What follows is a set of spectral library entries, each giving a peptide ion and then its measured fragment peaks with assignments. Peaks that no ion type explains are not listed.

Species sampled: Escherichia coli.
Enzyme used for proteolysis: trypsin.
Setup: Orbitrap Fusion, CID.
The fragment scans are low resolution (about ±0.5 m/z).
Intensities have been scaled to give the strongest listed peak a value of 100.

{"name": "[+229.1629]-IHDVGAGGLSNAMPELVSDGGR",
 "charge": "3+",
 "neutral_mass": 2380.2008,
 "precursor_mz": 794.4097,
 "moz": [376.2, 569.0, 590.5, 625.7, 661.4, 726.8, 879.4, 896.4, 929.4, 930.3, 946.4, 989.8, 1047.3, 1060.5, 1061.4],
 "abundance": [12, 8, 11, 12, 100, 79, 11, 8, 85, 27, 46, 9, 11, 24, 10],
 "ann": ["b5^2", "b10^2", "y6", "b11^2", "b12^2", "b13^2", "b7", "b16^2", "y9", "y9 isotope", "b17^2", "b18^2", "b19^2", "y10", "y10 isotope"]}
Confidence in the match: 99%

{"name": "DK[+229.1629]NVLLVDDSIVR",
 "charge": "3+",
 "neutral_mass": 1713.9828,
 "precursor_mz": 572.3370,
 "moz": [274.2, 343.8, 400.3, 402.1, 456.8, 458.8, 473.3, 506.4, 515.5, 563.8, 566.3, 587.3, 589.2, 665.0, 686.4, 687.4, 704.3, 705.3, 712.5, 721.4, 771.0, 799.4, 803.4, 804.3, 916.5, 917.5, 1029.6, 1030.6],
 "abundance": [13, 48, 56, 11, 89, 26, 10, 100, 68, 25, 28, 29, 19, 19, 46, 16, 69, 18, 25, 15, 48, 20, 77, 23, 54, 17, 56, 21],
 "ann": ["y2", "b4^2 or y6-H2O^2", "b5^2", "y7^2", "b6^2", "y8^2", "b2", "b7^2", "y9^2", "b8^2", "prec-H2O^3", "b3", "y5", "b10^2", "b4", "b4 isotope", "y6", "y6 isotope", "b11-H2O^2", "b11^2", "b12^2", "b5", "y7", "y7 isotope", "y8", "y8 isotope", "y9", "y9 isotope"]}
Confidence in the match: 98%